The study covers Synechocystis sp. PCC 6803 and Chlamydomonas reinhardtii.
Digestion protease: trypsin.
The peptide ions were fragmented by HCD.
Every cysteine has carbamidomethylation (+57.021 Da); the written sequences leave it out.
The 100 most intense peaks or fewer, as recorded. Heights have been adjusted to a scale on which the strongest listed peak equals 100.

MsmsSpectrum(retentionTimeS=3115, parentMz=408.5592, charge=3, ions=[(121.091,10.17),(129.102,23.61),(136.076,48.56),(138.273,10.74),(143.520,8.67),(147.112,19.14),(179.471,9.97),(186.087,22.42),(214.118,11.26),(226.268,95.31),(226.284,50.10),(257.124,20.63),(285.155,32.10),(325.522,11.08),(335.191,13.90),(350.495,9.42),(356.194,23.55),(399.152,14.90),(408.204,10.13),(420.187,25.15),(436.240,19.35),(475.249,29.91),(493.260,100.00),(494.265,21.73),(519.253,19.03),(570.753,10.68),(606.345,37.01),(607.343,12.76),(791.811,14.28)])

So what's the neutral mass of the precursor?
Neutral mass: 1222.656 Da; formula: (m/z − 1.00728) × 3.

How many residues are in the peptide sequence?
12 residues long.

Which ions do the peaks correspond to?
147.112 [y1]; 335.191 [y3]; 436.240 [y4]; 493.260 [y5]; 606.345 [y6]; 214.118 [b2]; 285.155 [b3]; 356.194 [b4]; 519.253 [b5]; 129.102 [y1-H2O]; 475.249 [y5-H2O]; 186.087 [internal NA]; 257.124 [internal NAA]; 420.187 [internal NAAY]; 136.076 [imm Y]; 494.265 [y5 iso1]; 607.343 [y6 iso1]

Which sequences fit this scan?
VNAAYVIGTSTK
Match confidence: 0.99

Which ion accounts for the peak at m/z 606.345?
m/z 606.345 is labelled y6, which refers to the last 6 residues (IGTSTK), charge 1+.

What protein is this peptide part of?
Uncharacterized protein (CHLRE_01g011000v5, A8HP90, Chlamydomonas reinhardtii), residues 126 to 137.

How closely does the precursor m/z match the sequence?
Error in ppm: 0.0 (calculated m/z 408.5592).

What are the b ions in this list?
b2, b3, b4 and b5.